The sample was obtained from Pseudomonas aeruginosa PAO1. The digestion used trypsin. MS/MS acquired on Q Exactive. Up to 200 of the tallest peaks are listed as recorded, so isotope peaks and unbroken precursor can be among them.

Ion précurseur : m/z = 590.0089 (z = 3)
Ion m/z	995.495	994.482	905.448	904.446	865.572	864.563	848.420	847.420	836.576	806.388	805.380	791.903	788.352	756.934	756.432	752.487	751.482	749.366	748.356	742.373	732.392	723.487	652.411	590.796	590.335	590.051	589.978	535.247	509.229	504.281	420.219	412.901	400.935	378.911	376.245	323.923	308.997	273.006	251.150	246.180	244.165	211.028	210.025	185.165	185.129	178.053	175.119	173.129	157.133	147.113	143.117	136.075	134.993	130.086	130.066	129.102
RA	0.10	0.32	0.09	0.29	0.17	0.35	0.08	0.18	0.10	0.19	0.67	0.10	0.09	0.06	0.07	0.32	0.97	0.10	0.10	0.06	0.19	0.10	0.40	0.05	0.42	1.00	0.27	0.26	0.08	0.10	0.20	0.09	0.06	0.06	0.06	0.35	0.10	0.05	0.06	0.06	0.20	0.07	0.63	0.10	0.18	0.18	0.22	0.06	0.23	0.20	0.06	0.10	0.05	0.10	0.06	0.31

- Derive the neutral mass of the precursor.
  Result 1767.005 Da; calc: (m/z − 1.00728) × 3.

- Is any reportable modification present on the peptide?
  No, none to report.

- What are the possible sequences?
  IRPTLAVIVGNVDASSR (0.99)

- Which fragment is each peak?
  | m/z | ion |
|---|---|
| 157.133 | int. LA-28 |
| 175.119 | y1 |
| 185.129 | int. LA |
| 376.245 | b7^2 |
| 420.219 | y4 |
| 535.247 | y5 |
| 652.411 | b6 |
| 723.487 | a7 |
| 748.356 | y7 |
| 751.482 | b7 |
| 752.487 | b7 13C |
| 788.352 | y8-17 |
| 805.380 | y8 |
| 806.388 | y8 13C |
| 836.576 | a8 |
| 864.563 | b8 |
| 865.572 | b8 13C |
| 904.446 | y9 |
| 905.448 | y9 13C |